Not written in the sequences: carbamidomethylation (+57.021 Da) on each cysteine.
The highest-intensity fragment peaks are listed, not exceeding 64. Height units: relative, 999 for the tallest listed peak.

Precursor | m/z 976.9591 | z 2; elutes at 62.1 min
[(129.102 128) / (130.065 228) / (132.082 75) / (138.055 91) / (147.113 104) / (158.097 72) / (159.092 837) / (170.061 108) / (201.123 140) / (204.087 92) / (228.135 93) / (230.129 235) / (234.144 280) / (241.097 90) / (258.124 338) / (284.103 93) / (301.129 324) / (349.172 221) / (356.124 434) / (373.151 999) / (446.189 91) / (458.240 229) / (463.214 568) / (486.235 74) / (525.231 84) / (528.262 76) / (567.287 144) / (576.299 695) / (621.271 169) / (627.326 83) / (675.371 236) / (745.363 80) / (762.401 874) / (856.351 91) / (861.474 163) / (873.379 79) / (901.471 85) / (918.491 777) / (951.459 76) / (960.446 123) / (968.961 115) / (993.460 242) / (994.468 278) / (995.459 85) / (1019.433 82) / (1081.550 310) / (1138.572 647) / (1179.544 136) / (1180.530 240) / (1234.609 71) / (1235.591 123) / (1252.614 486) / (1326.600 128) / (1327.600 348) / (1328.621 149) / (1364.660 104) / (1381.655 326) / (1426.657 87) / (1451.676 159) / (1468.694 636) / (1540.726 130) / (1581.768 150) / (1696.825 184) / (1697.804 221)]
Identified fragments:
y1	147.113
y5	567.287
y9	993.460
y11	1179.544
y12	1326.600
b2	301.129
b4	528.262
b5	627.326
b8	960.446
y1-H2O	129.102
b2-NH3	284.103
Imm-W	159.092
y9 isotope	994.468
ID: WNINVFGEPEEAPADHK
Certainty: high, 90%
Precursor mass error: -1.4 ppm; Explained intensity: 18%; Bonds covered: 7 of 16; Source protein: D-xylose reductase [NAD(P)H] (AO090023000264, Q2UHY1); Position in protein: 313-329; Stretches of unproven order: W1-N2, I3-N4, G7-E8, P9-A12, P13-H16

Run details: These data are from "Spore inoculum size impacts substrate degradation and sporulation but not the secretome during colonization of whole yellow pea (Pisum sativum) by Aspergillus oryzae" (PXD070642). Species in the dataset: Lathyrus oleraceus and Aspergillus oryzae RIB40. The enzyme used for digestion was trypsin. Run on Orbitrap Exploris 480.